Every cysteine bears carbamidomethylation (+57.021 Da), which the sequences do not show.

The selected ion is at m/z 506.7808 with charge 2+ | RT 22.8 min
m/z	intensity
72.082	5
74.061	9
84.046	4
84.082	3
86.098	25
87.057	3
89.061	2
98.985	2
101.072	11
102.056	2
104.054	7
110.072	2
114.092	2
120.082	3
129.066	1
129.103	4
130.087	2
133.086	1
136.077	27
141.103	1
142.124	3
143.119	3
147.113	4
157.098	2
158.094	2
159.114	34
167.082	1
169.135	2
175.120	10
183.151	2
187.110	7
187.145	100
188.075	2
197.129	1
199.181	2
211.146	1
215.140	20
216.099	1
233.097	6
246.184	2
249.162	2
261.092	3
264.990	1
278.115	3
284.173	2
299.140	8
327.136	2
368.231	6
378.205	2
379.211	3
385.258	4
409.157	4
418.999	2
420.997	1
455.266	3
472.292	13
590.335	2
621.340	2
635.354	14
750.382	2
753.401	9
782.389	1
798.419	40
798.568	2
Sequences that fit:
- TIYYSPIR, near certain, 99%
Molecular formula: C48H73N11O13 | Precursor error: +8.0 ppm | Intensity explained: 64% | Backbone bonds with an ion: 5 of 7 | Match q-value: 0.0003 | Source protein: Nucleoprotein (NP, A0A4P8YSE5) | Location: 163-170 | Neutral mass: 1011.547 Da
Fragment ions: 74.061 [a1+], 86.098 [imm. L/I], 136.077 [imm. Y], 158.094 [y1-NH3+], 175.120 [y1+], 183.151 [PI-CO internal], 187.145 [a2+], 197.129 [b2-H2O+], 211.146 [PI internal], 215.140 [b2+], 299.140 [YY-CO internal], 327.136 [YY internal], 368.231 [y3-NH3+], 378.205 [b3+], 385.258 [y3+], 455.266 [y4-NH3+], 472.292 [y4+], 635.354 [y5+], 798.419 [y6+]

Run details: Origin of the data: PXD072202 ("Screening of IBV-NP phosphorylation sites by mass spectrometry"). Species in the dataset: Influenza B virus and Influenza B virus (B/Yamanashi/61/2008). The study asks how the cellular phosphatase PPM1G regulates influenza virus nucleoprotein (NP) phosphorylation, polymerization and degradation during viral replication. This dataset is a single in-gel digest run used to map phosphorylation sites on influenza B virus NP. Experimental condition: strain: B/Yamanashi/61/2008; extract: in-gel tryptic digest. Proteins were cut into peptides with trypsin. These spectra were measured on Q Exactive.